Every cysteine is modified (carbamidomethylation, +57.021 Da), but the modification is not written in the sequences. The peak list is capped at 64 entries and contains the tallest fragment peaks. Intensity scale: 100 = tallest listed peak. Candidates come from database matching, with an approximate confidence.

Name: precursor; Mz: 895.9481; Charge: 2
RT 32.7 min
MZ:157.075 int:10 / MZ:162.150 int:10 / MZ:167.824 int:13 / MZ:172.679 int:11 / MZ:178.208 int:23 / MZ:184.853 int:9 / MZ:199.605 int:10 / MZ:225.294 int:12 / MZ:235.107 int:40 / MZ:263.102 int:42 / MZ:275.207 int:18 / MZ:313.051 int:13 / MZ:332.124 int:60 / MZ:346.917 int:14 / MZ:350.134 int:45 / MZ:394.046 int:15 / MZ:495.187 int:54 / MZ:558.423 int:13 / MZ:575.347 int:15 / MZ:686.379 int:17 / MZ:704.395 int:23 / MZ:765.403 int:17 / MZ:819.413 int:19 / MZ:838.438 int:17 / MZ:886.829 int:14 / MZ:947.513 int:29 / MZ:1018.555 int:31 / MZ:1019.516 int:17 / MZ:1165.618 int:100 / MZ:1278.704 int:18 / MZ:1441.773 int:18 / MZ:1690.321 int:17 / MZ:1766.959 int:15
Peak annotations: 275.207 [y2], 575.347 [y5], 704.395 [y6], 819.413 [y7], 947.513 [y8], 1018.555 [y9], 1165.618 [y10], 1278.704 [y11], 1441.773 [y12], 838.438 [y14(2+)], 263.102 [b2], 350.134 [b3], 686.379 [y6-H2O], 332.124 [b3-H2O], 495.187 [b4-H2O], 235.107 [a2]
Top candidate: DFSYIFAKDEATQKK - high, 99%
Formula: C82H123N19O26
Bond coverage: 11 of 14
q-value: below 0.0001
Taxon: Flavobacterium johnsoniae
Precursor neutral mass: 1789.882 Da

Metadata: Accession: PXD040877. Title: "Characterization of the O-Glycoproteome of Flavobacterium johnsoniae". Sample species: Flavobacterium johnsoniae UW101. Sample conditions: strain: UW101; extract: SDS-PAGE gel bands, trypsin digest. The digesting enzyme was trypsin. The experiment used Orbitrap Fusion Lumos as its mass spectrometer.